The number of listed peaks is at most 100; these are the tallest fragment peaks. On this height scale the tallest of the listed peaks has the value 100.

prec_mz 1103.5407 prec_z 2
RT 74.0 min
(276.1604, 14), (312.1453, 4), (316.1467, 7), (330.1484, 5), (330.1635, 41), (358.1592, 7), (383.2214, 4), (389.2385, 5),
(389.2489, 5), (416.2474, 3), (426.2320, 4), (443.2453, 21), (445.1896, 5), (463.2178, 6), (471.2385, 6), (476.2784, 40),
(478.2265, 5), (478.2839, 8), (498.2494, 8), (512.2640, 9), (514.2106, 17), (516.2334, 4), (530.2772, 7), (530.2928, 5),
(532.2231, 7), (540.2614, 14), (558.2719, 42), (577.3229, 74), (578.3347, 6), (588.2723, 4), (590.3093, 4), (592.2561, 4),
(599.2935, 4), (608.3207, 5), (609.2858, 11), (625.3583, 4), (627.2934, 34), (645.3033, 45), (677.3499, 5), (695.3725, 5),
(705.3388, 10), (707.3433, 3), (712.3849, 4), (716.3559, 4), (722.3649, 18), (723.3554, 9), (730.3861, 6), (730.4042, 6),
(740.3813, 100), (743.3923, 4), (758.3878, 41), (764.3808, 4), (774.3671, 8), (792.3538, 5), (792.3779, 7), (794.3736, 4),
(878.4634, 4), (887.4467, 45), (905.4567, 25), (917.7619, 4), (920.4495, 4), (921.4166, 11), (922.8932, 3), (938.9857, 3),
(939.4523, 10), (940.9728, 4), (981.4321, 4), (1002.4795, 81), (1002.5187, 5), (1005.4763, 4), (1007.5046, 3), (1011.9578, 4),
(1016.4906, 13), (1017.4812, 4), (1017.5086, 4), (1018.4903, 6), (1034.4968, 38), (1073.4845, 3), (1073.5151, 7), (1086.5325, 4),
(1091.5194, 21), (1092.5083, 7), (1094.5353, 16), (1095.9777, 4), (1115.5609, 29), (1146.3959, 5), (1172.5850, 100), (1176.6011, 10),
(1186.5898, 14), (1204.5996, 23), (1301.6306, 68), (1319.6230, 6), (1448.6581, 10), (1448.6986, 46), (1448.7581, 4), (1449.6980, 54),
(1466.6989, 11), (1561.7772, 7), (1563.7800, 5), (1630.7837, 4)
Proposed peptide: SLEIDSLFEGIDFYTSITR
Est. probability: 99%
Calculated monoisotopic mass: 2205.0841 Da
Precursor mass error: -7.8 ppm
Cleavages seen: 15 of 18
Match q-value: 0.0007
From protein: Heat shock 70 kDa protein 1A (HSPA1A, P0DMV8)
Location: 281-299
Protein's organism: Homo sapiens
Termini: one end was not made by the enzyme
Order taken from the database: S1-E3, T18-R19
Peak labels:
| m/z | ion |
|---|---|
| 276.1604 | y2 |
| 389.2489 | y3 |
| 476.2784 | y4 |
| 577.3229 | y5 |
| 740.3813 | y6 |
| 887.4467 | y7 |
| 1002.4795 | y8 |
| 1115.5609 | y9 |
| 1172.5850 | y10 |
| 1301.6306 | y11 |
| 1448.6986 | y12 |
| 1561.7772 | y13 |
| 330.1635 | b3 |
| 443.2453 | b4 |
| 558.2719 | b5 |
| 645.3033 | b6 |
| 758.3878 | b7 |
| 905.4567 | b8 |
| 1034.4968 | b9 |
| 1091.5194 | b10 |
| 1204.5996 | b11 |
| 1319.6230 | b12 |
| 1466.6989 | b13 |
| 723.3554 | y6-NH3 |
| 1630.7837 | y14-H2O |
| 540.2614 | b5-H2O |
| 627.2934 | b6-H2O |
| 1016.4906 | b9-H2O |
| 1073.5151 | b10-H2O |
| 1186.5898 | b11-H2O |
| 530.2772 | a5 |
| 1176.6011 | a11 |
| 1094.5353 | prec-H2O++ |
| 316.1467 | int. IDS |
| 358.1592 | int. EID |
| 445.1896 | int. EIDS |
| 463.2178 | int. DSLF |
| 471.2385 | int. LEID |
| 1449.6980 | y12 M+1 |

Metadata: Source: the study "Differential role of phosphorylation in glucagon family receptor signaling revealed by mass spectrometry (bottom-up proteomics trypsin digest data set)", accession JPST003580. Species sampled: Homo sapiens. The study asks which C-terminal tail residues of glucagon-family class B1 GPCRs (GCGR, GIPR, GLP-1R) become phosphorylated after agonist stimulation. In this bottom-up dataset, HEK293-derived cells transiently expressing FLAG-tagged GCGR or GIPR were stimulated for 10 min with 1 µM native peptide agonist or DMSO vehicle. In a further GCGR experiment, cells were treated with a biotinylated agonist or antagonist and the receptor was enriched on streptavidin. Receptors were immunoprecipitated or enriched and digested with trypsin for phosphopeptide quantification. Digest: trypsin.